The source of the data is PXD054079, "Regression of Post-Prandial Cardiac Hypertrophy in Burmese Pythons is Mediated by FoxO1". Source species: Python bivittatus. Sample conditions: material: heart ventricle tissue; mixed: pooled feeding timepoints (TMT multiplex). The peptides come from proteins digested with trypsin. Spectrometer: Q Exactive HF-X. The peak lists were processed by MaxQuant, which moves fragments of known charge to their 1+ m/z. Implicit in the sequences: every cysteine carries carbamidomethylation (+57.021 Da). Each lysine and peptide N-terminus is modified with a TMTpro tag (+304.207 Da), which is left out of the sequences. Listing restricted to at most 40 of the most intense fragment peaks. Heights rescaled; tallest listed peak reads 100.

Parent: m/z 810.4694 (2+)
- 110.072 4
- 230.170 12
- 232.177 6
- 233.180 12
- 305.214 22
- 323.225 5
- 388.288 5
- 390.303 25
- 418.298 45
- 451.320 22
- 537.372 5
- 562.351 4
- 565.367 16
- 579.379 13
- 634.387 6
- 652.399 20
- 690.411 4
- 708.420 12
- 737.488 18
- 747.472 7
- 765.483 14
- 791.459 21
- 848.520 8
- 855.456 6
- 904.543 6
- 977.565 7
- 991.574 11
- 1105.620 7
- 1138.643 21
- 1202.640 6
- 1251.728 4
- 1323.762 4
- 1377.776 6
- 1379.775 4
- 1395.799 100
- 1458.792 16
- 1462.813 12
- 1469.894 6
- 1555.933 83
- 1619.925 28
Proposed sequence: IFSIM(ox)EQK
Match probability: 99%
Modifications: oxidation on M5
Calculated mass: 1618.9250 Da
Matched intensity: 56%
From protein: histidine--tRNA ligase (HARS, A0A9F2W8K2)
Position in protein: 384-391
Organism: Python bivittatus
Neutral mass: 1618.924 Da
Order taken from the database: none
Marked peaks: intact tag at 305.21 | a1 at 390.30 | b1 at 418.30 | y1 at 451.32 | a2 at 537.37 | y2-NH3 at 562.35 | b2 at 565.37 | y2 at 579.38 | b3-H2O at 634.39 | b3 at 652.40 | y3-H2O at 690.41 | y3 at 708.42 | a4 at 737.49 | b4-H2O at 747.47 | b4 at 765.48 | y4-CH4SO at 791.46 | b5-CH4SO at 848.52 | y4 at 855.46 | y5-CH4SO at 904.54 | b6-CH4SO at 977.57 | y6-CH4SO at 991.57 | b7-CH4SO at 1105.62 | y7-CH4SO at 1138.64 | y7 at 1202.64 | p at 1619.93